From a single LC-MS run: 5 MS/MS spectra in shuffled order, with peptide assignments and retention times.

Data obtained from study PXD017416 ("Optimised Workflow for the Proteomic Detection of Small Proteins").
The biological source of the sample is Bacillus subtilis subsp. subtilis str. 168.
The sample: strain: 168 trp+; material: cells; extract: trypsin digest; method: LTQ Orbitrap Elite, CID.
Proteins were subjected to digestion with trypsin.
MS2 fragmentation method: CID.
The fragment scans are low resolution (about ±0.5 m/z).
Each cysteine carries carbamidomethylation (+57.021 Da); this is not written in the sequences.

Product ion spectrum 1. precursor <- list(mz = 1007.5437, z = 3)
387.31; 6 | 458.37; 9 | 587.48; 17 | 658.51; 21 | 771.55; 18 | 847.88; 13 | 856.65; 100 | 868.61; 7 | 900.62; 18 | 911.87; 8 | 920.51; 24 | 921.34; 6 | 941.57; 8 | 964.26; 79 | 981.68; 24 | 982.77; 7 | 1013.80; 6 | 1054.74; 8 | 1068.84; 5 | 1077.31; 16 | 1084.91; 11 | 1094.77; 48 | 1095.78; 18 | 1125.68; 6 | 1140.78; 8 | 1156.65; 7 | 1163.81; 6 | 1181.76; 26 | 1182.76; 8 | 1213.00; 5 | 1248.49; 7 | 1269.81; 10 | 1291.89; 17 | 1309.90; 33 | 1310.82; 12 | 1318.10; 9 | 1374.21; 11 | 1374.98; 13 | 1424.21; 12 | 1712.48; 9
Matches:
#1 LGVNIEELLLSQPDTGEQALEIAEALVR: 0.99
Ion assignments:
y3 387.31
y4 458.37
y5 587.48
y6 658.51
y7 771.55
y16++ 856.65
b8 868.61
y8 900.62
y17++ 920.51
y18++ 964.26
b9 981.68
b9 isotope 982.77
y9 1013.80
y20++ 1077.31
y10 1084.91
b10 1094.77
b10 isotope 1095.78
b21++ 1125.68
b11-H2O 1163.81
b11 1181.76
b11 isotope 1182.76
y11 1213.00
b12-H2O 1291.89
b12 1309.90
b12 isotope 1310.82
b25++ 1318.10
b26++ 1374.21
b27++ 1424.21
tR = 154.1 min

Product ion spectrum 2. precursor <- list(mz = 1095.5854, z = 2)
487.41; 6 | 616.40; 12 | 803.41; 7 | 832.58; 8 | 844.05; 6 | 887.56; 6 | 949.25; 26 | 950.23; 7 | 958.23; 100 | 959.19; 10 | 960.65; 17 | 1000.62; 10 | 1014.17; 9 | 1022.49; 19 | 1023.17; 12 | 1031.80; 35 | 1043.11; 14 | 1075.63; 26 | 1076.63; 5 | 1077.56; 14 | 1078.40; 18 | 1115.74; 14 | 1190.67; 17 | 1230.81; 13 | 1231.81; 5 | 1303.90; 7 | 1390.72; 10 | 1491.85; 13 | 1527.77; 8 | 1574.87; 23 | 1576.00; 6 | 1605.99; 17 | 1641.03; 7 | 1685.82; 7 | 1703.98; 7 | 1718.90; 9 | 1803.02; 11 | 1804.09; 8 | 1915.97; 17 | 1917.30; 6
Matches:
#1 KFPVLNTSIDDKTDEVIQK: 0.99
Ion assignments:
y4 487.41
y5 616.40
y14++ 803.41
y7 832.58
b8 887.56
y17-H2O++ 949.25
y17++ 958.23
y8 960.65
b9 1000.62
y18++ 1031.80
y9 1075.63
y9 isotope 1076.63
b10 1115.74
y10 1190.67
b11 1230.81
b11 isotope 1231.81
y11 1303.90
y12 1390.72
y13 1491.85
b14 1574.87
b14 isotope 1576.00
y14 1605.99
b15-H2O 1685.82
b15 1703.98
y15 1718.90
b16 1803.02
b16 isotope 1804.09
b17 1915.97
tR = 78.4 min

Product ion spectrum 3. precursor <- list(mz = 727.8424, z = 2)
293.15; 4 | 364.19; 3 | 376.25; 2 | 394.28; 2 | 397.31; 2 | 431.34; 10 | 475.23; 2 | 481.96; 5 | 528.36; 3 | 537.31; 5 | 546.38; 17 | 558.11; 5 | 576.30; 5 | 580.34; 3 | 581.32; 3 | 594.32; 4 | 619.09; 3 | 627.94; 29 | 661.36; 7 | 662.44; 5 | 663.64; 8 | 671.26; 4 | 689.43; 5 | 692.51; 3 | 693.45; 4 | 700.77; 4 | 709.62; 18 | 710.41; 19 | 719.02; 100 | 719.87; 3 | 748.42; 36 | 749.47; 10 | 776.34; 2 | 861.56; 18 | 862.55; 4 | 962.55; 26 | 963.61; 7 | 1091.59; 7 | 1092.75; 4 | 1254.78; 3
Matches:
#1 EAYETLSDDQKR: 0.99
Ion assignments:
b3 364.19
y3 431.34
b4-H2O 475.23
y8++ 481.96
y4-H2O 528.36
y9-H2O++ 537.31
y4 546.38
b5-H2O 576.30
b5 594.32
y10++ 627.94
y5 661.36
y11++ 663.64
b6-H2O 689.43
precursor-H2O++ 719.02
y6 748.42
y6 isotope 749.47
b7-H2O 776.34
y7 861.56
y7 isotope 862.55
y8 962.55
y8 isotope 963.61
y9 1091.59
y9 isotope 1092.75
y10 1254.78
tR = 29.1 min

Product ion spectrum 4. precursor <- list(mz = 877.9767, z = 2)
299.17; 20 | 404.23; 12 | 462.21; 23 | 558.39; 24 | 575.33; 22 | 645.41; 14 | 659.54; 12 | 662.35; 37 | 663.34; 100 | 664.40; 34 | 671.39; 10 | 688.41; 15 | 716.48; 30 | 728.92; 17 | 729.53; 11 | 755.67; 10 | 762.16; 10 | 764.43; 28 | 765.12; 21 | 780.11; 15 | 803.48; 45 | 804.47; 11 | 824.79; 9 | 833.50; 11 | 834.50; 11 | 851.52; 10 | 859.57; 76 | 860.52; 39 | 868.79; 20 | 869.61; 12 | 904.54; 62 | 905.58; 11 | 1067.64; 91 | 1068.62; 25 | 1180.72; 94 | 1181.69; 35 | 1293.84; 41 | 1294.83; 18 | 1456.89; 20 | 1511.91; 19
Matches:
#1 NLAYIIYTSGTTGRPK: 0.99
Ion assignments:
b3 299.17
b4 462.21
y5 or b5-NH3 558.39
b5 575.33
y6 659.54
b6-NH3 671.39
b6 688.41
y7 716.48
y13++ 728.92
y14-H2O++ 755.67
y14++ 764.43
y8 803.48
y8 isotope 804.47
b7-H2O 833.50
b7 851.52
precursor-H2O++ 868.79
y9 904.54
y9 isotope 905.58
y10 1067.64
y10 isotope 1068.62
y11 1180.72
y11 isotope 1181.69
y12 1293.84
y12 isotope 1294.83
y13 1456.89
b14 1511.91
tR = 72.9 min

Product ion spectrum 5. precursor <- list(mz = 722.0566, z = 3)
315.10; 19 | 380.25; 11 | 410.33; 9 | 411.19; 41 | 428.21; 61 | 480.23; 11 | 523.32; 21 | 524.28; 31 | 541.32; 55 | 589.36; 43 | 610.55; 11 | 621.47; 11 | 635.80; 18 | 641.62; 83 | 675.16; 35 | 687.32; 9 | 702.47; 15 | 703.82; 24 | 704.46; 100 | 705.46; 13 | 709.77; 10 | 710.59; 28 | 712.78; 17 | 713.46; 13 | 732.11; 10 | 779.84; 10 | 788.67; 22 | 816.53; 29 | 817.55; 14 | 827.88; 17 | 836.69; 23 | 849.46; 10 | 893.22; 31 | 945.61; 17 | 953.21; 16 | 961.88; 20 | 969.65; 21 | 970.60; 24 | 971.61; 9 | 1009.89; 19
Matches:
#1 LEHIQLDKELENLSNQLK: 0.99
Ion assignments:
b3 380.25
y5 589.36
b10++ 610.55
b5 621.47
y16+++ 641.62
b11++ 675.16
y6 702.47
b12++ 732.11
b13++ 788.67
y7 816.53
y7 isotope 817.55
y14++ 836.69
b7 849.46
y15++ 893.22
y8 945.61
b16++ 953.21
y16++ 961.88
b17++ 1009.89
tR = 106.1 min